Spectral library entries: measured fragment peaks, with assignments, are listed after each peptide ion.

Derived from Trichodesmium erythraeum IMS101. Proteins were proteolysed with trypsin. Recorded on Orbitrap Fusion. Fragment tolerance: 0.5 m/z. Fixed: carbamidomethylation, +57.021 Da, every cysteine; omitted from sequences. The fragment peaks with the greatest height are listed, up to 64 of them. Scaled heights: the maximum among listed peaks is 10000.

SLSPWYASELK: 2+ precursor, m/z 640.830
129.2;1270 / 130.2;1382 /
136.1;1116 <Y immonium> / 147.1;1716 <y1> /
157.1;2695 / 158.0;1431 /
159.1;2013 <W immonium> / 173.2;9595 <a2> /
174.1;952 / 175.1;948 /
185.1;1664 / 199.1;941 /
201.1;6323 <b2> / 205.1;1404 /
217.2;969 / 243.1;1333 <y2-NH3> /
251.1;1569 / 256.2;1921 /
260.2;2869 <y2> / 279.1;1703 /
284.2;5229 / 285.1;1081 /
288.1;2417 <b3> / 304.2;1147 /
353.2;1062 / 371.2;2025 <y3-H2O> /
392.2;1075 / 440.2;1218 /
447.2;2078 / 476.2;2443 <y4> /
497.3;3311 <y8²⁺> / 497.8;1919 /
507.2;1010 / 508.2;1005 /
518.2;1628 / 519.2;933 /
534.3;1284 / 536.3;1331 /
547.3;6182 <y5> / 548.3;1349 <y5 13C> /
551.3;1023 / 569.3;1417 /
570.3;1248 / 673.3;1210 /
688.3;1840 / 689.4;1091 /
710.3;10000 <y6> / 711.3;2705 <y6 13C> /
716.3;1093 <b6-H2O> / 734.3;1102 <b6> /
779.4;2097 / 780.4;1510 /
789.4;3921 / 790.5;1610 /
821.3;988 / 888.4;1119 /
889.4;1954 / 896.4;6606 <y7> /
897.4;3240 <y7 13C> / 898.5;1151 /
993.4;4678 <y8> / 994.4;2559 <y8 13C> /
1080.5;3223 <y9> / 1081.5;1759 <y9 13C>
Conf.: 99%

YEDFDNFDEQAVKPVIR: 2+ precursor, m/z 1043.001
175.1;2620 <y1> / 244.0;2396 /
293.2;2129 <b2> / 329.2;2462 /
343.0;2961 / 359.2;2639 /
361.2;3447 / 408.1;5732 <b3> /
426.2;2412 / 438.2;2411 /
484.4;10000 <y4> / 489.1;2922 /
515.3;2097 / 550.3;2260 /
578.5;2769 / 582.3;2300 /
586.2;3008 / 604.3;2103 /
612.5;7305 <y5> / 622.3;2510 /
635.2;2061 / 639.4;2169 /
653.3;2159 / 696.7;2395 /
701.4;2808 / 704.3;3135 /
708.4;3291 <y12²⁺> / 709.4;2349 /
723.4;2147 / 734.8;2335 /
738.6;4500 / 747.3;2192 /
777.4;2086 / 782.5;7383 <y7> /
789.7;2493 / 792.4;3101 /
795.3;2075 / 823.3;2939 /
868.6;3066 / 910.6;5112 <y8> /
915.5;4458 / 923.8;5781 /
933.3;3528 / 933.8;2617 /
934.9;2155 / 967.9;2888 /
971.4;2766 / 987.4;4421 /
988.9;7686 / 991.4;2390 /
1031.5;3347 / 1034.5;2532 /
1054.2;2111 / 1076.8;2715 /
1083.0;2095 / 1131.6;3735 /
1137.8;6982 / 1141.3;2196 /
1151.6;4556 / 1154.7;2532 <y10> /
1227.4;2627 / 1316.7;2600 /
1398.6;4094 / 1530.8;2871 <y13>
Conf.: 99%

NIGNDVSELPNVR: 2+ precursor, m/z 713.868
129.2;1281 / 136.1;3696 /
175.2;1447 <y1> / 186.2;1538 /
200.2;8892 <a2> / 201.2;1324 /
204.2;4204 / 212.1;2654 /
217.2;2000 / 228.2;1870 <b2> /
233.2;1454 / 245.2;1290 /
317.2;3416 / 318.2;1783 /
330.2;1571 / 338.2;1300 /
344.1;1862 / 362.2;1348 /
375.2;1334 / 401.1;1190 /
408.2;1420 / 420.7;1693 /
421.2;1373 / 427.2;1187 /
428.2;1829 / 446.3;2676 /
468.3;1912 <y4-NH3> / 485.3;5088 <y4> /
486.2;1393 / 509.2;1267 /
522.3;1251 / 547.3;2333 /
581.3;1389 <y5-NH3> / 598.3;4333 <y5> /
599.3;1449 <y5 13C> / 634.3;6118 /
635.3;1891 / 675.4;1552 /
693.3;3086 / 694.3;1204 /
705.4;6270 / 706.3;2869 /
711.3;2046 / 727.4;2100 <y6> /
728.4;1377 / 814.4;10000 <y7> /
815.4;3513 <y7 13C> / 840.3;1301 /
858.4;1560 / 859.4;1228 /
868.4;3672 / 869.4;1934 /
913.5;4399 <y8> / 914.5;1428 <y8 13C> /
982.4;1932 / 1028.5;2091 <y9> /
1043.4;1235 / 1044.5;1214 /
1062.4;1155 / 1079.5;2024 /
1080.5;1389 / 1142.6;1469 <y10> /
1199.6;8369 <y11> / 1200.5;4395 <y11 13C>
Conf.: 99%

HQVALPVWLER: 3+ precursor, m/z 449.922
130.2;2817 / 147.1;834 /
155.1;817 / 159.1;2979 <W immonium> /
169.2;2065 / 170.1;1489 /
171.1;655 / 175.1;2593 <y1> /
185.2;1960 / 187.1;804 /
215.1;710 / 246.2;895 /
255.1;630 / 263.1;773 /
266.1;1696 <b2> / 272.2;1100 /
286.2;908 <y2-H2O> / 287.1;706 /
288.2;775 / 299.1;526 /
300.2;938 / 304.2;828 <y2> /
330.1;600 / 345.1;882 /
347.1;1387 <b3-H2O> / 362.1;540 /
365.2;1665 <b3> / 366.1;752 /
383.3;580 / 384.2;650 /
399.0;659 / 400.2;1188 <y6²⁺ or y3-NH3> /
401.2;861 / 408.2;597 <a4> /
412.0;555 / 413.1;527 /
417.2;3105 <y3> / 418.2;955 /
428.0;810 / 436.2;5098 <b4> /
437.3;1140 <b4 13C> / 460.3;906 /
470.0;676 / 487.1;899 /
502.3;565 / 521.3;1915 /
522.3;718 / 533.3;523 /
549.3;7773 <b5> / 550.3;2839 <b5 13C> /
551.2;604 / 573.4;2054 /
586.2;731 / 603.3;10000 <y4> /
603.8;530 / 604.3;4150 /
607.4;683 / 686.4;3147 /
687.4;2820 / 702.4;2355 <y5> /
703.4;1134 <y5 13C> / 786.5;654 /
799.4;2109 <y6> / 800.4;1465
Conf.: 99%

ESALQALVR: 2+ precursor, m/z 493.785
130.2;797 / 136.1;898 /
147.1;766 / 157.1;4024 <y1-H2O> /
158.1;942 / 159.0;964 /
175.2;4147 <y1> / 185.1;1482 /
189.2;753 <a2> / 199.1;1100 <b2-H2O> /
205.1;2416 / 217.2;745 <b2> /
229.1;1175 / 242.2;1070 /
257.1;838 / 270.1;1669 <b3-H2O> /
271.2;747 / 272.2;749 /
274.2;1322 <y2> / 284.2;710 /
285.2;712 / 288.2;1742 <b3> /
289.2;630 / 307.1;1532 /
313.2;940 / 335.3;1971 /
345.2;845 / 355.2;859 /
362.2;882 / 383.1;684 <b4-H2O> /
386.2;635 / 387.2;2237 <y3> /
388.3;762 <y3 13C> / 396.2;772 /
401.3;634 <b4> / 441.2;766 <y4-NH3> /
458.3;7399 <y4> / 458.8;810 /
459.3;1509 / 476.2;1465 /
489.3;956 / 509.2;1489 /
515.3;747 / 516.3;704 /
544.3;635 / 565.2;642 /
568.4;703 <y5-H2O> / 569.3;3619 <y5-NH3> /
570.3;1260 <y5-NH3 13C> / 586.3;10000 <y5> /
587.3;3912 <y5 13C> / 588.3;720 /
612.3;723 / 615.3;1105 /
622.3;1000 / 657.2;730 /
673.4;789 / 699.5;3269 <y6> /
700.4;1486 <y6 13C> / 753.3;1154 /
754.4;1003 / 755.3;759 /
770.5;3842 <y7> / 771.4;997 <y7 13C>
Conf.: 99%